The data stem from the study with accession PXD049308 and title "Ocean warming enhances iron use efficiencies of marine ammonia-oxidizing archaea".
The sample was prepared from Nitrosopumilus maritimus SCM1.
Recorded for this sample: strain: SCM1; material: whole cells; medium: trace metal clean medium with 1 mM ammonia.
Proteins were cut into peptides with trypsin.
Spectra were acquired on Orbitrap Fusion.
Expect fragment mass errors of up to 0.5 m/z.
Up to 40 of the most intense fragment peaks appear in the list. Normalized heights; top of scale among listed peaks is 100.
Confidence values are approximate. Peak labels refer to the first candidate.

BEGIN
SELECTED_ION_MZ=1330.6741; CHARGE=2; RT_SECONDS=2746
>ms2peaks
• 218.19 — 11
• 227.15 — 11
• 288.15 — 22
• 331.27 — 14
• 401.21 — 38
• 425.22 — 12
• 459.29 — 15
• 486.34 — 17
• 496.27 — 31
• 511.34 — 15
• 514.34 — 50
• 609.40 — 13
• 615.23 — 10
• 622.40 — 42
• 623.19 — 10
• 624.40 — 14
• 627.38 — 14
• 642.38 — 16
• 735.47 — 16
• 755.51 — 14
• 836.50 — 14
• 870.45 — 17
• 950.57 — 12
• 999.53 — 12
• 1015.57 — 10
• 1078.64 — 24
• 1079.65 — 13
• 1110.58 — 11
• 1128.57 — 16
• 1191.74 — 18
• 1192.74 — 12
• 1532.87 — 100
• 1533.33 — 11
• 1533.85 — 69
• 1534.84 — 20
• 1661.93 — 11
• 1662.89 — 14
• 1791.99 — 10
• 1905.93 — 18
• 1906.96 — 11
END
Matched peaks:
ion	m/z
y2 +AK	218.19
y3 +I	331.27
y4 +Q	459.29
y5 +Y	622.40
y6 +I	735.47
y7 +T	836.50
y8 +N	950.57
y9 +Q	1078.64
y10 +I	1191.74
y13 +PED	1532.87
y14 +E	1661.93
y16 +DE	1905.93
b2 +IL	227.15
b5 +SEA	514.34
b6 +L	627.38
b8 +GA	755.51
b9 +D	870.45
b10 +E	999.53
b11 +E	1128.57
b4-H2O	425.22
b5-H2O	496.27
b6-H2O	609.40
b11-H2O	1110.58
a5	486.34
y9 M+1	1079.65
y10 M+1	1192.74
y14 M+1	1662.89
y16 M+1	1906.96
Candidates:
* ILSEALGADEEPEDIQNTIYQIAK, probability 99%
Modifications: none
Elemental formula: C116H186N28O43
Calculated mass: 2659.3229 Da
Intensity explained: 69%
Protein: Lysine--tRNA ligase (lysS, A9A261)
Protein positions: 460-483
Taxon: Nitrosopumilus maritimus
Stretches of unproven order: S3-A5, G7-A8, P12-D14, A23-K24